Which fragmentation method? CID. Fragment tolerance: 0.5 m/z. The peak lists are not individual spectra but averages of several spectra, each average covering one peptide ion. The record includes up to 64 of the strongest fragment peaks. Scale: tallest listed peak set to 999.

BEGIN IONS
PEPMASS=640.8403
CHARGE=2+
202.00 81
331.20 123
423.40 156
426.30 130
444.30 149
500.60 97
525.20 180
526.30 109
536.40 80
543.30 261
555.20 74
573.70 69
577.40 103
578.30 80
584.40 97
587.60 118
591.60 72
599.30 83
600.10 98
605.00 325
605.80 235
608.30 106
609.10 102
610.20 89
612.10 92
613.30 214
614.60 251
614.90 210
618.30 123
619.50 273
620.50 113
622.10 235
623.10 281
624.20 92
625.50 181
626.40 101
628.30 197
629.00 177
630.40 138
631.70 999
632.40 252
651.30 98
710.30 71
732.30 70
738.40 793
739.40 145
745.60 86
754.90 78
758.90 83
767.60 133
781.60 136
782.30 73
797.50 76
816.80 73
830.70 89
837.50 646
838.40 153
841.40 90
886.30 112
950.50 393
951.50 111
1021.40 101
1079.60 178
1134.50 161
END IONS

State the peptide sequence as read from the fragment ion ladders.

With a charge of 2+, the precursor at m/z 640.8403 amounts to 1279.666 Da as a neutral molecule.

y series | from C-terminus | start H2O + H+ (19.018):
y(n) 423.40: +404.38 = unidentified residues
y(n) 536.40: +113.00 = L/I
y(n) 651.30: +114.90 = D
y(n) 738.40: +87.10 = S
y(n) 837.50: +99.10 = V
y(n) 950.50: +113.00 = L/I
y(n) 1079.60: +129.10 = E
Subtract the last y ion from the whole peptide (MH+): 201.07 = a gap (could be N + S, in either order)

From a start of one proton (1.007), the b ions read from the N-terminal end:
b2 202.00: +200.99 = a gap (could be N + S, in either order)
b3 331.20: +129.20 = E
b4 444.30: +113.10 = L/I
b5 543.30: +99.00 = V
b6 630.40: +87.10 = S
b(n) 1021.40: +391.00 = unidentified residues
b(n) 1134.50: +113.10 = L/I
Last b ion to MH+ minus water: 128.16 = K/Q

b 1021.40 plus y 423.40 differs from the neutral mass plus two protons by 163.12 = Y

The steps fix <200.99>ELVSDLYL(K/Q), where a mass stands for residues that they leave open. Leu and Ile weigh the same, so both are written L.

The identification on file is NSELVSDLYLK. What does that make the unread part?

NS weighs 201.075, for the gap of 200.99.
Peptide mass: 1279.666 Da (calculated).

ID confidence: 0.99
Peak assignments: 631.70 parent-H2O(2+) | 738.40 y6 | 837.50 y7 | 950.50 y8 | 543.30 b5 | 613.30 b6-NH3 | 525.20 b5-H2O | 1079.60 y9 | 1134.50 b10 | 423.40 y3 | 838.40 y7 13C | 444.30 b4 | 739.40 y6 13C | 630.40 b6 | 426.30 b4-H2O | 331.20 b3 | 951.50 y8 13C | 1021.40 b9 | 651.30 y5 | 841.40 b8-NH3 | 202.00 b2 | 536.40 y4